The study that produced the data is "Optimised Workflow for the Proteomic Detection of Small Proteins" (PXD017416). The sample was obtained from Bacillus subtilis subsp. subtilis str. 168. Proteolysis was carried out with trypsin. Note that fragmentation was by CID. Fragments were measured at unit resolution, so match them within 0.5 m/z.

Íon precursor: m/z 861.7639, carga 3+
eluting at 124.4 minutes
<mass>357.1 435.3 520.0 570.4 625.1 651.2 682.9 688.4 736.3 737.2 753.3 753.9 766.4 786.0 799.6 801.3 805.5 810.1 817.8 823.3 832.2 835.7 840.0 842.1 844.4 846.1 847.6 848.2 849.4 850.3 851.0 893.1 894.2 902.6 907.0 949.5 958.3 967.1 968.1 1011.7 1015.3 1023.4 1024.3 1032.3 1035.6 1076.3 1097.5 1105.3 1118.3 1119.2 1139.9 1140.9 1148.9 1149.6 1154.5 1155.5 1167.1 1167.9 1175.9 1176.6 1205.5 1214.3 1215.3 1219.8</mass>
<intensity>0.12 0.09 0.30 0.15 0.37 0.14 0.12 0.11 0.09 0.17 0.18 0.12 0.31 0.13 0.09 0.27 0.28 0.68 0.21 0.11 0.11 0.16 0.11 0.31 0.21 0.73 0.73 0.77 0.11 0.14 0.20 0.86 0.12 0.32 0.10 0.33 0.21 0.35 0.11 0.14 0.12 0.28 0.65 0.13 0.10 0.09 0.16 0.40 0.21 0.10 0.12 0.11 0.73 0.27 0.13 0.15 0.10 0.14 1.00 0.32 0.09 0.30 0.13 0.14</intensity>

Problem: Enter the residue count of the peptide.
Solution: It contains 24 residues.

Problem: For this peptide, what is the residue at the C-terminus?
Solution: Lysine, K.

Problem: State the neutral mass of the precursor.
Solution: 2582.270 Da [(m/z − 1.00728) × 3].

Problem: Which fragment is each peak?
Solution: 357.1 is b3-H2O; 625.1 is y13^2; 651.2 is b5; 736.3 is y8; 737.2 is y21^3; 753.3 is y15^2; 810.1 is y23^3; 817.8 is y16^2; 823.3 is y9; 846.1 is y17^2; 902.6 is y18^2; 967.1 is y19^2; 1032.3 is b19^2; 1035.6 is y11; 1105.3 is y21^2; 1118.3 is b21^2; 1148.9 is y22^2; 1175.9 is b22^2; 1214.3 is y23^2

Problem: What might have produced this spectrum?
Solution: [Carbamyl]-IMSYIEIGKQEGRLVSGGTGDDSK
Certainty: 90%

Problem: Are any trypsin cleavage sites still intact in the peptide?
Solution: The sequence shows 2: after K9 and R13.